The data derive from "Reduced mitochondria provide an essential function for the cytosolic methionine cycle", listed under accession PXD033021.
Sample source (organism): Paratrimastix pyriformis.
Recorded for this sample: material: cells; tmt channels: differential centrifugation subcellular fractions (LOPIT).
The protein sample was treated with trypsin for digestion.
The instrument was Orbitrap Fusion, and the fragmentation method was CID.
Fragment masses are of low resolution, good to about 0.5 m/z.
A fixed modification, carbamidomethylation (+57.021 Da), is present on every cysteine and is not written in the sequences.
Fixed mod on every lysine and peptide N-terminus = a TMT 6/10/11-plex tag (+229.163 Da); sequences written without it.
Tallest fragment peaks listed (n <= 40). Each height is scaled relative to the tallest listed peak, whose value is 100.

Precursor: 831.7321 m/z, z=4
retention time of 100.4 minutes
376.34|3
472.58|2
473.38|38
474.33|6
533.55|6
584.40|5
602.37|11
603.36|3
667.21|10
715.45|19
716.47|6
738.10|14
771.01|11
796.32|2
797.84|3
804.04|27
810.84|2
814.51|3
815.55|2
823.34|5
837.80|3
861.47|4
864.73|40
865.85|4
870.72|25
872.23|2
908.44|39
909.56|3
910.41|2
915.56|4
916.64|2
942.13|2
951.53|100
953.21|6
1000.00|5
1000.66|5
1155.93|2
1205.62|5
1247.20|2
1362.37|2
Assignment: KEHPDGKDYLQPDVVTVLEPK (high, 99%)
PTMs: only the fixed ones
Chemical formula: C140[13C]16H251N31[15N]4O43
Backbone bonds with an ion: 10 of 20
Protein's organism: Paratrimastix pyriformis
Neutral mass: 3322.899 Da
Stretches of unproven order: K1-D5, G6-Q11, P12-D13
Assigned peaks:
376.34|3 "y1"
472.58|2 "?"
473.38|38 "y2"
474.33|6 "y2 13C"
533.55|6 "b5++"
584.40|5 "y3-H2O"
602.37|11 "y3"
603.36|3 "y3 13C"
667.21|10 "b11+++"
715.45|19 "y4"
716.47|6 "?"
738.10|14 "b13+++"
771.01|11 "b14+++"
796.32|2 "?"
797.84|3 "?"
804.04|27 "b15+++"
810.84|2 "?"
814.51|3 "y5"
815.55|2 "y5 13C"
823.34|5 "?"
837.80|3 "?"
861.47|4 "?"
864.73|40 "?"
865.85|4 "?"
870.72|25 "b17+++ or b9-H2O++"
872.23|2 "?"
908.44|39 "b18+++"
909.56|3 "?"
910.41|2 "?"
915.56|4 "y6"
916.64|2 "y6 13C"
942.13|2 "?"
951.53|100 "b19+++"
953.21|6 "?"
1000.00|5 "b11++"
1000.66|5 "?"
1155.93|2 "?"
1205.62|5 "?"
1247.20|2 "?"
1362.37|2 "?"